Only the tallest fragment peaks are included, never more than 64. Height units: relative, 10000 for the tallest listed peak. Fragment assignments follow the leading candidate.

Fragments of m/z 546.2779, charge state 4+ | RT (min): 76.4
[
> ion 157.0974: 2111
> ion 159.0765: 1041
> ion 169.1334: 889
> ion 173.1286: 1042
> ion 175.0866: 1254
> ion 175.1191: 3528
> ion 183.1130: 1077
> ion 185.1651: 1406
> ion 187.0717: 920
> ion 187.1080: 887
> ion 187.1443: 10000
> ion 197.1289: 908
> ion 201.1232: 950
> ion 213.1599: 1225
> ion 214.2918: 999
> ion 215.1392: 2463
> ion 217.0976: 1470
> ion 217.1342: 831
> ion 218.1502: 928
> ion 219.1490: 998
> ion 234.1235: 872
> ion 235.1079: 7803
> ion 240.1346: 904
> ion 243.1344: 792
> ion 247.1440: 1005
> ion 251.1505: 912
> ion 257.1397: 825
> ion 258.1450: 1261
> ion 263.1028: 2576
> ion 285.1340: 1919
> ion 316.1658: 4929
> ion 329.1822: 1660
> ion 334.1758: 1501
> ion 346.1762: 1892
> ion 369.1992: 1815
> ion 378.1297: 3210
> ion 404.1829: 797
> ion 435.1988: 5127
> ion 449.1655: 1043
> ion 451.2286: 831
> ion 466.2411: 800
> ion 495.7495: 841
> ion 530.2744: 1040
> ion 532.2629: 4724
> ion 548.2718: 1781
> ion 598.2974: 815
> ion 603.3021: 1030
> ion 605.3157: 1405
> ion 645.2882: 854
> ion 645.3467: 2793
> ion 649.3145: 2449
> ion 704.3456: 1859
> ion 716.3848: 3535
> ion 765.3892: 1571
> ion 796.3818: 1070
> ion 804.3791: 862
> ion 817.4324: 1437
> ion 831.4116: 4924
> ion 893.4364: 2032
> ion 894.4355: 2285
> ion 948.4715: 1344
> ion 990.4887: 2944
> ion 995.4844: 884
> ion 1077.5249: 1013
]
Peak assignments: 157.0974 -> b2, 201.1232 -> y2-NH3, 218.1502 -> y2, 240.1346 -> b3-H2O, 258.1450 -> b3, 329.1822 -> y3-NH3, 346.1762 -> int(PFT), 369.1992 -> b10³⁺, 451.2286 -> int(EAIH), 495.7495 -> y9²⁺, 548.2718 -> y5, 645.2882 -> int(PPFTSD), 649.3145 -> y6, 796.3818 -> y7, 893.4364 -> y8, 894.4355 -> y8 isotope, 990.4887 -> y9, 1077.5249 -> y10
Likeliest peptide: GVTIEAIHFHSPPFTSDQAK (prob. 90%)
Elemental formula: C99H148N26O30 | Monoisotopic mass: 2181.0855 Da | Bond coverage: 9 of 19 | Measured neutral mass: 2181.082 Da | Order taken from the database: G1-V2, I4-H10, S16-Q18, A19-K20

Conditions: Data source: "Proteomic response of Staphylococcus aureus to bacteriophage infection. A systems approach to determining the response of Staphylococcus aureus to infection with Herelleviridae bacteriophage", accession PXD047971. The sample was taken from Staphylococcus aureus. Sample details: strain: SA191REV (sequence type 239); material: cells; medium: LB. Proteins were subjected to digestion with trypsin. Acquired on Q Exactive HF.